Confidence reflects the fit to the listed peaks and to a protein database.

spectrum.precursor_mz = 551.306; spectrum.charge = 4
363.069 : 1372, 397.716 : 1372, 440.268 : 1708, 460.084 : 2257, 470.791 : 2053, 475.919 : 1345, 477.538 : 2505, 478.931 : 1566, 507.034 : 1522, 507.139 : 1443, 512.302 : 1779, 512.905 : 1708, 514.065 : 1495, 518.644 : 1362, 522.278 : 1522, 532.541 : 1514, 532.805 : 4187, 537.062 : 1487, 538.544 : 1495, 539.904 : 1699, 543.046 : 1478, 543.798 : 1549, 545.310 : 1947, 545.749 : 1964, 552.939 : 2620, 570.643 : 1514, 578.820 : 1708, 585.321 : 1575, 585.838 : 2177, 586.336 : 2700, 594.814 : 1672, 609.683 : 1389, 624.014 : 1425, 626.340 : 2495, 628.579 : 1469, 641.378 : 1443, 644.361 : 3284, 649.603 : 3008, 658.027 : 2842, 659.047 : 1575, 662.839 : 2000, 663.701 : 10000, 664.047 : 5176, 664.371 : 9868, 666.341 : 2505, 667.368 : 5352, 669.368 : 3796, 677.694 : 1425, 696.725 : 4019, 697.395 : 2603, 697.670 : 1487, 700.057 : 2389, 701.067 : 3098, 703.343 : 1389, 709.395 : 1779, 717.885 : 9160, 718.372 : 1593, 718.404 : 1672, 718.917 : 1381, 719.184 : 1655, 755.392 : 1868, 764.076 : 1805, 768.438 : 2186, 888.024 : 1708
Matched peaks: 470.791 is y8^2+, 585.838 is y10^2+, 667.368 is y11^2+, 717.885 is y12^2+, 478.931 is y12^3+, 663.701 is y17^3+, 696.725 is y18^3+, 669.368 is b6, 768.438 is b7, 641.378 is a6, 586.336 is y10^2+ isotope
Leading candidate: NVIRDAVTYTEHAKRKTVT
Assignment confidence: strong
Intensity explained: 29% | Observed mass: 2201.195 Da

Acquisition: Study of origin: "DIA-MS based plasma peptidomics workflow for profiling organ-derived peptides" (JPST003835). Sampled organism(s): Mus musculus. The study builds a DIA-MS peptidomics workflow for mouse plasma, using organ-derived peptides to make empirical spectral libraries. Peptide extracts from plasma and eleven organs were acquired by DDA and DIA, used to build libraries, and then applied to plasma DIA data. Note that the peptides were measured with no protease digestion. Acquisition was done on timsTOF HT.